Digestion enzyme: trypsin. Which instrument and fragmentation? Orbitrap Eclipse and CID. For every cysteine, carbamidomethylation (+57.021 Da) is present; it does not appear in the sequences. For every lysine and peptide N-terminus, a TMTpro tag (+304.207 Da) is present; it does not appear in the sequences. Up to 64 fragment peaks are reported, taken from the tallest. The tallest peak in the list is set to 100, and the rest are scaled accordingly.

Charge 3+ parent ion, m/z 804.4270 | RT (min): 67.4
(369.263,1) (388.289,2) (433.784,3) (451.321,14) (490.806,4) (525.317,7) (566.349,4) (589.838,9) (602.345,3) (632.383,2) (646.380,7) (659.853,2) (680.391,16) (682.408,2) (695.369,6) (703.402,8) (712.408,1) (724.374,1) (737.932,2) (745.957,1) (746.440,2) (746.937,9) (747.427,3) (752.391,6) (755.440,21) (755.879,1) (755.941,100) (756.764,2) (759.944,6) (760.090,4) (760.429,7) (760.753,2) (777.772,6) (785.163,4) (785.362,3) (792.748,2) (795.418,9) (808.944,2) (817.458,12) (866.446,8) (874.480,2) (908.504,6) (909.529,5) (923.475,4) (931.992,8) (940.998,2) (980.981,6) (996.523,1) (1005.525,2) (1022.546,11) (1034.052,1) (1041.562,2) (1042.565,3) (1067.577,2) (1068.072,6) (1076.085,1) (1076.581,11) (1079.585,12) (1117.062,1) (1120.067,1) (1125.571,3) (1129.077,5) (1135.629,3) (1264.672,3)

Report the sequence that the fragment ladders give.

Neutral mass 2410.259 Da (precursor m/z 804.4270, 3+).

We read the y series from the C-terminus, starting from water plus a proton (19.018):
y1 451.321: +432.303 = K(+304.21)
y2 566.349: +115.028 = D
y3 680.391: +114.042 = N
y4 795.418: +115.027 = D
y5 908.504: +113.086 = L/I
y6 1022.546: +114.042 = N
y7 1135.629: +113.083 = L/I
y8 1264.672: +129.043 = E
MH+ - last y ion: 1146.59 = a gap (residues unknown)

What the steps support is [1146.59]ELNLDNDK; they leave the rest open. Leu and Ile weigh the same, so both are written L.

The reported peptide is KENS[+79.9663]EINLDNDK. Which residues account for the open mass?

1146.59 Da is [+304.2071]-K[+304.2071]ENS[+79.9663], whose residues add up to 1146.593.
Its calculated mass is 2410.256 Da, and the precursor gives 2410.259.

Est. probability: 0.99
Peak labels: {"y1": 451.321, "y2": 566.349, "y3": 680.391, "y4": 795.418, "y5": 908.504, "y6": 1022.546, "y7": 1135.629, "y8": 1264.672, "b1++": 369.263, "b2++": 433.784, "b3++": 490.806, "b6++": 695.369, "b7++": 752.391, "b9++": 866.446, "b10++": 923.475, "b11++": 980.981, "y6-NH3": 1005.525, "y10-H3PO4++": 724.374, "b4-H3PO4++": 525.317, "b5-H3PO4++": 589.838, "b6-H3PO4++": 646.380, "b7-H3PO4++": 703.402, "b8-H3PO4++": 759.944, "b9-H3PO4++": 817.458, "b10-H3PO4++": 874.480, "b11-H3PO4++": 931.992}